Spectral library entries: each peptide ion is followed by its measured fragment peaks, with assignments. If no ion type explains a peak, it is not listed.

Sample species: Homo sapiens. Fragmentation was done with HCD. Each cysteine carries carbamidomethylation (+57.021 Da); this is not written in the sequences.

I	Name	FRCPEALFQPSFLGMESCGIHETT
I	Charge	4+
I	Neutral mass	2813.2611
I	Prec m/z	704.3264
- 101.072 11 = immonium Q
- 102.056 19 = y1-H2O
- 104.053 20 = immonium M
- 110.072 10 = immonium H
- 120.067 22 = y1
- 120.081 100 = immonium F
- 133.043 7 = immonium C(cam)
- 157.097 6 = PS-CO internal
- 157.134 14 = AL-CO internal
- 167.081 8 = PS-H2O internal
- 185.093 12 = PS internal
- 185.129 15 = AL internal
- 189.069 5 = GM internal
- 233.165 8 = LF-CO internal
- 261.160 7 = LF internal
- 267.109 9 = HE internal
- 276.135 22 = FQ internal
- 314.151 12 = PSF-H2O internal
- 332.162 16 = PSF internal
- 381.173 8 = b6(2+)
- 437.214 5 = GIHE internal
- 437.716 16 = b7(2+)
- 445.248 6 = PSFL internal
- 487.215 20 = y4
- 511.251 10 = b8(2+)
- 575.279 11 = b9(2+)
- 657.320 13 = y6
- 690.303 9 = b5
- 761.341 29 = b6
- 817.351 12 = y7
- 833.367 16 = y15(2+)
- 846.431 10 = a7
- 874.426 53 = b7
- 904.383 23 = y8
- 1015.410 5 = y9-H2O
- 1021.492 20 = b8
- 1033.430 11 = y9
- 1149.553 27 = b9
- 1221.490 13 = y11
$$$$
Conf.: 99%